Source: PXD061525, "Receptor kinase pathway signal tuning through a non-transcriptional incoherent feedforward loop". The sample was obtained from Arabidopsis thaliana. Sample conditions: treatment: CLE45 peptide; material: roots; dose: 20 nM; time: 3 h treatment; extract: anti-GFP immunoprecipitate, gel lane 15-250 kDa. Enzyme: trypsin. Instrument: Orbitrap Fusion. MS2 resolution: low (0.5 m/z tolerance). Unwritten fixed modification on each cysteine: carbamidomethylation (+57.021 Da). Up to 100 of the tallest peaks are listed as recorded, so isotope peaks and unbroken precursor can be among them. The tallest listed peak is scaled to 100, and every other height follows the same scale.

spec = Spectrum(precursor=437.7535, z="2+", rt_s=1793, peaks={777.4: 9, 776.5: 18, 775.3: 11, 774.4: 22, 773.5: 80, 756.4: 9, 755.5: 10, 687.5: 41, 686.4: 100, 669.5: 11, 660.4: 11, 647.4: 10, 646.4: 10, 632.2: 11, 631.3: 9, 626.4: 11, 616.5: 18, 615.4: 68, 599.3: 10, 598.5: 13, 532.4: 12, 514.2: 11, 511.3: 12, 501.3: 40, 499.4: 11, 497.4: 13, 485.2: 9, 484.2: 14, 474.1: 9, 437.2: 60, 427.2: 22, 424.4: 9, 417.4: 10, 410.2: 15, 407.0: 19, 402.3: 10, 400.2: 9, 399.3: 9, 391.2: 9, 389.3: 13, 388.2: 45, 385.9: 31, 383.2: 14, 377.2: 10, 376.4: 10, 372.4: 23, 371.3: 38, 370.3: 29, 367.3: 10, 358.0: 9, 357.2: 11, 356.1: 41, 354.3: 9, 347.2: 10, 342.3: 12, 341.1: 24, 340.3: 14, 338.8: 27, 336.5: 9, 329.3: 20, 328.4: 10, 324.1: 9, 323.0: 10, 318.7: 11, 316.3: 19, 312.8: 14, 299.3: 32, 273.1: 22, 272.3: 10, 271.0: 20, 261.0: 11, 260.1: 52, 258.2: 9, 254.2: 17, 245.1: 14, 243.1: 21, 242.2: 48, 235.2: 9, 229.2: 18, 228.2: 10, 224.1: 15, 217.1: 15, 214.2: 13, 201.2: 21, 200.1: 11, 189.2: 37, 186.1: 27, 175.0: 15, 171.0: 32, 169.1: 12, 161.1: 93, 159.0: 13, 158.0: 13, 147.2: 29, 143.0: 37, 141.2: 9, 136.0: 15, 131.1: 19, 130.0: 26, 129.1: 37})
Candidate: TSANIQLK
Estimated confidence: 99%
Mods: none
Formula: C37H67N11O13
Precursor error: +0.5 ppm
Bond coverage: 6 of 7
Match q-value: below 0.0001
Precursor neutral mass: 873.492 Da
Residues whose order the peaks leave open: Q6-L7
Fragment ions: 147.2 y1; 388.2 y3; 501.3 y4; 615.4 y5; 686.4 y6; 773.5 y7; 189.2 b2; 260.1 b3; 129.1 y1-H2O; 370.3 y3-H2O; 171.0 b2-H2O; 356.1 b4-H2O; 161.1 a2; 242.2 y2-H2O or b3-H2O; 357.2 b4-H2O iso1; 389.3 y3 iso1; 616.5 y5 iso1; 687.5 y6 iso1; 774.4 y7 iso1